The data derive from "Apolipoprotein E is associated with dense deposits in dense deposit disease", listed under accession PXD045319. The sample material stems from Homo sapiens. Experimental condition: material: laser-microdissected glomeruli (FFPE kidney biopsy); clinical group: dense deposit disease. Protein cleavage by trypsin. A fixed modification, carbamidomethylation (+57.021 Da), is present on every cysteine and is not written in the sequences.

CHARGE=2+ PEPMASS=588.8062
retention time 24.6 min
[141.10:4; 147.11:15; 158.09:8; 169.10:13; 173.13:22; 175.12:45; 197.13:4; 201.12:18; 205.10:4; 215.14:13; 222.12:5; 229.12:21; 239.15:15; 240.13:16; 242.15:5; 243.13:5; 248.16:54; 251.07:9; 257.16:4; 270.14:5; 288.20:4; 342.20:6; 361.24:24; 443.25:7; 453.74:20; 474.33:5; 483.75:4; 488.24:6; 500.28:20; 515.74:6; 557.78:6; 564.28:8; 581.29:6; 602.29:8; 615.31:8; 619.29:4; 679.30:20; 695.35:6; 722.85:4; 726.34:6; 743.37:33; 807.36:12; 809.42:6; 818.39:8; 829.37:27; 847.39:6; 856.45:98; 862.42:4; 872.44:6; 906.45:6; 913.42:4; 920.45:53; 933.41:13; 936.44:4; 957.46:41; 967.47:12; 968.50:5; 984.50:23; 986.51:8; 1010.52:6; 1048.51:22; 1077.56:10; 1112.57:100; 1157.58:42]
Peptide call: KQLQDEM(ox)LR, very high
Calculated monoisotopic mass: 1175.5969 Da; Mass error: +0.8 ppm; Share of listed intensity explained: 38%; Backbone bonds with an ion: 7 of 8; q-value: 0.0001; Protein: Prelamin-A/C (LMNA, P02545); Organism: Homo sapiens; Observed mass: 1175.598 Da
Assignments: 158.09 [y1-NH3+], 175.12 [y1+], 239.15 [b2-H2O+], 240.13 [b2-NH3+], 257.16 [b2+], 288.20 [y2+], 500.28 [y4-CH4SO+], 564.28 [y4+], 615.31 [y5-CH4SO+], 679.30 [y5+], 743.37 [y6-CH4SO+], 807.36 [y6+], 856.45 [y7-CH4SO+], 920.45 [y7+], 984.50 [y8-CH4SO+], 1048.51 [y8+]